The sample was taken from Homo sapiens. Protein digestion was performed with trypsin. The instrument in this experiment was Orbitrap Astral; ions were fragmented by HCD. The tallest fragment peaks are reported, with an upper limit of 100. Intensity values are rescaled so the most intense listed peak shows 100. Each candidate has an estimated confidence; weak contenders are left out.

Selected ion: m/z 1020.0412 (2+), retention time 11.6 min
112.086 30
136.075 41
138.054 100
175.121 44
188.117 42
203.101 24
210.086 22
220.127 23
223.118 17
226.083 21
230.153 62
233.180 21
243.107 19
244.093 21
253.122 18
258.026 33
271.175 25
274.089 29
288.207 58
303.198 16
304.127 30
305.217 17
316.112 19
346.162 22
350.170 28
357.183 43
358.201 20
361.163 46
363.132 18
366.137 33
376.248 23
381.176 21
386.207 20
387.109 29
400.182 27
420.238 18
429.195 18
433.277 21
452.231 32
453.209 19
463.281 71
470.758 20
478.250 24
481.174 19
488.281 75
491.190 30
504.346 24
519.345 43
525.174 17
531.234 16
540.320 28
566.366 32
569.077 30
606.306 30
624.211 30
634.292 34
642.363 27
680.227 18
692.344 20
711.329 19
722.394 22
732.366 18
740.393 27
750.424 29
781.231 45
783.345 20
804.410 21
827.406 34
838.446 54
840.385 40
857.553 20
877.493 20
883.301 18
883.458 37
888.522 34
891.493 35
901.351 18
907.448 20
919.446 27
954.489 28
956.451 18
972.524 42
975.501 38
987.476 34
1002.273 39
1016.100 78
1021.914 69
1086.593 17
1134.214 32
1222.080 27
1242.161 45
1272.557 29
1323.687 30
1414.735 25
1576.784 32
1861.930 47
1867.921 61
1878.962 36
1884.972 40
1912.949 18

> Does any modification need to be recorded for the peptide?
Affirmative: a TMTpro tag on the N-terminus.

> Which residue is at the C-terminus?
R = arginine.

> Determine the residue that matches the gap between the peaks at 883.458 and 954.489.
The gap amounts to 71.031; the matching residue is alanine (A) at residue mass 71.037.

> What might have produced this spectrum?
{"[+304.2071]-ASYQEAIQQLDAELR": 0.99}

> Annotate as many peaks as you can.
y4 488.281, b2 463.281, y2 288.207, y1 175.121, y8 972.524, imm. Y 136.075, b5 883.458, y13 1576.784, b9 1323.687, imm. R-17 112.086, b6 954.489, y2-17 271.175, y8-17^2 478.250, b1 376.248, whole tag 305.217

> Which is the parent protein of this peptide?
Neurofilament heavy polypeptide (NEFH, P12036), residues 358 to 372.

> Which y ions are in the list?
y1, y2, y4, y8 and y13.

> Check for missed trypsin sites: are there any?
No, none.

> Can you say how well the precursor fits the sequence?
The theoretical value, m/z 1020.0401, yields a relative error of +1.1 ppm.